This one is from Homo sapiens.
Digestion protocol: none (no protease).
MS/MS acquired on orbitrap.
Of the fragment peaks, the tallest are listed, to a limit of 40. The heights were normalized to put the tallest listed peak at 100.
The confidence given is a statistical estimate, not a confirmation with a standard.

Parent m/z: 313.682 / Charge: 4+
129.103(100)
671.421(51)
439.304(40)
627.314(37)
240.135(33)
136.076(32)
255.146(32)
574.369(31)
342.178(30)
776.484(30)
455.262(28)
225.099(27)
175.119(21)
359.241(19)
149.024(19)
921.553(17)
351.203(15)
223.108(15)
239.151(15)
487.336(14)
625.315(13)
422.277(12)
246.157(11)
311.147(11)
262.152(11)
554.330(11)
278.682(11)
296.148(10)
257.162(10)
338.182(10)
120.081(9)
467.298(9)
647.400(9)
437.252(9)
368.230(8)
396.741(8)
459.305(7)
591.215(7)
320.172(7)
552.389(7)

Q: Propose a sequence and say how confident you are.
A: TTKSYPSKLAR, probability 0.99

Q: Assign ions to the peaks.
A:
mz,ion
671.421,y6
136.076,imm. Y
574.369,y5
175.119,y1
359.241,y3
487.336,y4
246.157,y2
278.682,y5-18(2+)

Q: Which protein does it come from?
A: WAS/WASL-interacting protein family member 1 (WIPF1, O43516), residues 471 to 481.